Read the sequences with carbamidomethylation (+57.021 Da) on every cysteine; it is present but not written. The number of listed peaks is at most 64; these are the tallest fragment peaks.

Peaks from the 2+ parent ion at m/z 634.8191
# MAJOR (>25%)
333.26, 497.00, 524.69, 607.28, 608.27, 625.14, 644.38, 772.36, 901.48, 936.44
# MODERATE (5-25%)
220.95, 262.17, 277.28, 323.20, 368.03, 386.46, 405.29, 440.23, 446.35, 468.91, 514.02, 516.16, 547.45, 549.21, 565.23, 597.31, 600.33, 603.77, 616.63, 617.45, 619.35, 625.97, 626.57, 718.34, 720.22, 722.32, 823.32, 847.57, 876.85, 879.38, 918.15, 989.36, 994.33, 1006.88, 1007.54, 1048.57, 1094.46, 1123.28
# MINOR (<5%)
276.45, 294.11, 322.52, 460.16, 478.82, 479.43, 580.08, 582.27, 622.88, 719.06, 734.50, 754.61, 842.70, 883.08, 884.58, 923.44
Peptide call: GYFEQPTLASR 0.99
Mods: none
Share of listed intensity explained: 66%
Observed mass: 1267.624 Da
Matched peaks: y7 at 772.36; b5 at 625.14; y9++ at 524.69; y8 at 901.48; b4 at 497.00; b8 at 936.44; y3 at 333.26; y6 at 644.38; b5-H2O at 607.28; y2 at 262.17; b9 at 1007.54; b3 at 368.03; y9 at 1048.57; y5 at 547.45; y4 at 446.35; a5 or y10-H2O++ at 597.31; b6 at 722.32; b10 at 1094.46; b9-H2O at 989.36; b7 at 823.32; b2 at 220.95; y8-NH3 at 884.58

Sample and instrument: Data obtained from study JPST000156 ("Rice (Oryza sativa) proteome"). Species of origin: Oryza sativa. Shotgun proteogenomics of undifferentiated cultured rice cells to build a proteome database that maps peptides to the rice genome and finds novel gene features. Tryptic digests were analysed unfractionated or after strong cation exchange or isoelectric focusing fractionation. Experimental condition: material: undifferentiated cultured cells; extract: tryptic digest; fraction: IEF fraction 4. The enzyme used for digestion was trypsin. Instrument: LTQ Orbitrap. The fragment scans are low resolution (about ±0.5 m/z).